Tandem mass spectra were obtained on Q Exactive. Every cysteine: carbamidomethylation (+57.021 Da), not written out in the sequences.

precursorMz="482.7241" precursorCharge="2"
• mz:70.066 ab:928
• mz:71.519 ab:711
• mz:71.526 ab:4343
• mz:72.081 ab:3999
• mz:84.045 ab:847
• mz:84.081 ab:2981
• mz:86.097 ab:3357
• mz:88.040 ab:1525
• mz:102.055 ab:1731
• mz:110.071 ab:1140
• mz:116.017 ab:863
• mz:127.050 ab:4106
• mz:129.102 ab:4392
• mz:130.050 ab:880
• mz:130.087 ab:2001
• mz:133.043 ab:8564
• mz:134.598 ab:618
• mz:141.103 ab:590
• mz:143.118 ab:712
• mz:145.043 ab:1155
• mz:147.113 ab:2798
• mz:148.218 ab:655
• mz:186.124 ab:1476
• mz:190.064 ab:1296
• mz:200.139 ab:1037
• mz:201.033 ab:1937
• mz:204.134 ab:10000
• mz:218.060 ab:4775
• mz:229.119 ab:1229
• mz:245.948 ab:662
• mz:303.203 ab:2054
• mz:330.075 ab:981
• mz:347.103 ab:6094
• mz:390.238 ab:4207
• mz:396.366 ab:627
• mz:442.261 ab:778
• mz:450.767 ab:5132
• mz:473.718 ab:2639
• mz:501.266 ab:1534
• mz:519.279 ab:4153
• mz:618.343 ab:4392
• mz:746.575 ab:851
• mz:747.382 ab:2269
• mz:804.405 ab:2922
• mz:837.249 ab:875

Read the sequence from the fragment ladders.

The uncharged mass of the precursor at m/z 482.7241 (2+) is 963.434 Da.

y ladder, starting at 19.018 for water plus a proton, read from the C-terminus:
y1 147.113: +128.095 = K
y2 204.134: +57.021 = G
y3 303.203: +99.069 = V
y4 390.238: +87.035 = S
y5 519.279: +129.041 = E
y6 618.343: +99.064 = V
y7 747.382: +129.039 = E
y8 804.405: +57.023 = G
Last y -> MH+ (whole peptide): 160.04 = C(+57.02)

Reading from the N-terminal end, the b series starts at a proton (1.007):
b2 218.060: +217.053 = maybe C(+57.02) + G; order not shown
b3 347.103: +129.043 = E

Peptide matched to the spectrum: CGEVESVGK, computed mass 963.433 Da.

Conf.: 99%
Marked peaks: imm. V = 72.081, imm. E-H2O = 84.045, imm. K-NH3 = 84.081, imm. E = 102.055, y1-H2O = 129.102, y1-NH3 = 130.087, a1 = 133.043, y1 = 147.113, y2-H2O = 186.124, a2 = 190.064, y2 = 204.134, b2 = 218.060, int(EV) = 229.119, y3 = 303.203, b3 = 347.103, y4 = 390.238, precursor-H2O++ = 473.718, y5-H2O = 501.266, y5 = 519.279, y6 = 618.343, y7 = 747.382, y8 = 804.405